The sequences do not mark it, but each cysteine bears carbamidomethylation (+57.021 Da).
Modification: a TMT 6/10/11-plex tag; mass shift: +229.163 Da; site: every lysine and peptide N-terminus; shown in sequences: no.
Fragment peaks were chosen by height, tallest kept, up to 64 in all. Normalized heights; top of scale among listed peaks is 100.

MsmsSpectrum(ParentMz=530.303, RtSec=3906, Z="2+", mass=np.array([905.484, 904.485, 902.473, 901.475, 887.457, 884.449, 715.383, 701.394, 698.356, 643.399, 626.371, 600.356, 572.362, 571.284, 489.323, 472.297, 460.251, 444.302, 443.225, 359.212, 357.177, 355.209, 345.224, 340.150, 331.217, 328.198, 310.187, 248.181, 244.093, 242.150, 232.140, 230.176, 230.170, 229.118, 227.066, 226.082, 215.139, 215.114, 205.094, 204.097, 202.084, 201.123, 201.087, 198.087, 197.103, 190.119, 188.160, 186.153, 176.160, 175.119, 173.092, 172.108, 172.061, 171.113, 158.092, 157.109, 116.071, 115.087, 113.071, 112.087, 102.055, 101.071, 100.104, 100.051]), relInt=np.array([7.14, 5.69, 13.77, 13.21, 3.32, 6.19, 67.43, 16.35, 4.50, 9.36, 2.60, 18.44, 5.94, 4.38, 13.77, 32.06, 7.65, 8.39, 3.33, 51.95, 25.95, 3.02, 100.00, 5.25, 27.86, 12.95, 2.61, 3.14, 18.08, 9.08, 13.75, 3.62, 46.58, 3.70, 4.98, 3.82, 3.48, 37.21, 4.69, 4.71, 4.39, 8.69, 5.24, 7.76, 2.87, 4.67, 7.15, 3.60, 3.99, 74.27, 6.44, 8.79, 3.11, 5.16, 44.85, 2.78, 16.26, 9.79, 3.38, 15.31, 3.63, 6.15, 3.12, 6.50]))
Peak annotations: 101.071 [imm Q]; 102.055 [imm E]; 112.087 [imm R-NH3]; 157.109 [y1-H2O]; 158.092 [y1-NH3]; 171.113 [int. LG]; 175.119 [y1]; 201.123 [int. DL-CO]; 215.114 [y2-NH3]; 229.118 [int. DL]; 230.170 [cleaved tag]; 232.140 [y2]; 242.150 [int. LQ]; 244.093 [int. QD]; 328.198 [y3-NH3]; 331.217 [a1]; 345.224 [y3]; 357.177 [int. LQD]; 359.212 [b1]; 443.225 [y4-NH3]; 444.302 [a2]; 460.251 [y4]; 472.297 [b2]; 571.284 [y5-NH3]; 572.362 [a3]; 600.356 [b3]; 698.356 [b4-NH3]; 701.394 [y6]; 715.383 [b4]
Leading candidate: ELQDLGR [confident, 99%]
Modified residues: only the fixed ones
Backbone bonds with an ion: 6 of 6
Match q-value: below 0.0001
Source protein: Ubiquitin-conjugating enzyme E2-17 kDa (eff, P25867)
Residues whose order the peaks leave open: none

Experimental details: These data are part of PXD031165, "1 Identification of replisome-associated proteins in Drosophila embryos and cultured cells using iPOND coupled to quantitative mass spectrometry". The analysed material came from Drosophila melanogaster. Experimental condition: material: whole embryos; time: 3-5 h after egg laying (post-MZT); extract: iPOND streptavidin pull-down of EdU-labelled nascent chromatin; multiplexed conditions: EdU pulse and thymidine chase replicates. Cleavage enzyme: trypsin. Which fragmentation method? HCD.